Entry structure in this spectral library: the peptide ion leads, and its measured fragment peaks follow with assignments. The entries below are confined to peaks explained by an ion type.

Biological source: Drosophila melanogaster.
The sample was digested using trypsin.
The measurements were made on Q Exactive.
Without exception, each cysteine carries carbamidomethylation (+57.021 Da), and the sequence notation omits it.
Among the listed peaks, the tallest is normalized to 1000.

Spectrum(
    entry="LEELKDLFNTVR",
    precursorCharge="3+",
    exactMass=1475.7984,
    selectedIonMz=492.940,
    mzs=[102.054, 120.081, 158.091, 175.119, 183.113, 201.123, 215.139, 231.097, 241.084, 242.186, 243.133, 259.092, 274.187, 372.175, 375.234, 472.247, 488.263, 489.277, 553.324, 608.832, 636.348, 673.357, 728.376, 749.424, 864.460, 992.555, 1217.674, 1346.711],
    intensities=[219, 1000, 23, 310, 23, 124, 1000, 33, 43, 94, 382, 128, 92, 28, 245, 32, 48, 659, 56, 126, 553, 64, 63, 459, 751, 448, 496, 271],
    ann=["immonium E", "immonium F", "y1-NH3", "y1", "internal TV-H2O", "internal TV", "a2", "internal EE-CO", "internal EE-H2O", "internal LK", "b2", "internal EE", "y2", "b3", "y3", "y4-NH3", "y8-NH3++", "y4", "y9++", "y10-H2O++", "y5", "y11-H2O++", "b6", "y6", "y7", "y8", "y10-NH3", "y11-NH3"]
)
Reliability: near certain